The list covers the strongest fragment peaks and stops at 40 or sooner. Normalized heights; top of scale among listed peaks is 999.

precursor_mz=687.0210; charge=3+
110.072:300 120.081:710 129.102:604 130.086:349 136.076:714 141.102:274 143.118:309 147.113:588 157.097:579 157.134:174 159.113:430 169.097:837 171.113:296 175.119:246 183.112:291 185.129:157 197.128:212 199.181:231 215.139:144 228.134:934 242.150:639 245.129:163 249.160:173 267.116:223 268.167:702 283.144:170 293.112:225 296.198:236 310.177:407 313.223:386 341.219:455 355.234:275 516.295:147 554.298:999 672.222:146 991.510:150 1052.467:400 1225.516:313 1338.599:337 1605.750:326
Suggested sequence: VGALLPAVLC[+57.0215]C[+57.0215]VHDPFYK, 99%
Mods: carbamidomethylation on C10 and carbamidomethylation on C11
Theoretical neutral mass: 2058.0431 Da
Precursor mass error: -0.9 ppm
Share of listed intensity explained: 78%
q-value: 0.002
Protein: Cullin-associated NEDD8-dissociated protein 1 (LOC118274220, A0A2H1WDM1)
Location: 519-536
Measured neutral mass: 2058.041 Da
Peptide ends: one end was not made by the enzyme
Order not shown by the fragments: V1-G2, P6-V8, C10-D14, P15-F16
Ion assignments: 147.113 is y1+; 310.177 is y2+; 554.298 is y4+; 1225.516 is y9+; 1338.599 is y10+; 1605.750 is y13+; 157.097 is b2+; 228.134 is b3+; 341.219 is b4+; 130.086 is y1-NH3+; 129.102 is a2+; 313.223 is a4+; 141.102 is internal-PA-CO; 143.118 is internal-AV-CO; 157.134 is internal-AL-CO; 169.097 is internal-PA; 171.113 is internal-AV; 185.129 is internal-AL; 242.150 is internal-GAL; 245.129 is internal-PF; 268.167 is internal-PAV; 355.234 is internal-GALL; 110.072 is imm H; 120.081 is imm F; 136.076 is imm Y

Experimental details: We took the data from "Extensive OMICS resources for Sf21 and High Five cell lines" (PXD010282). Species listed for the study: Spodoptera frugiperda and Trichoplusia ni. Sample details: strain: Sf21; material: cells; extract: tryptic peptides, high pH reversed-phase prefractionated; method: MaxQuant Andromeda peak list, HCD FTMS. Digest: trypsin. Fragment peaks have been charge-reduced to 1+ wherever their charge could be determined.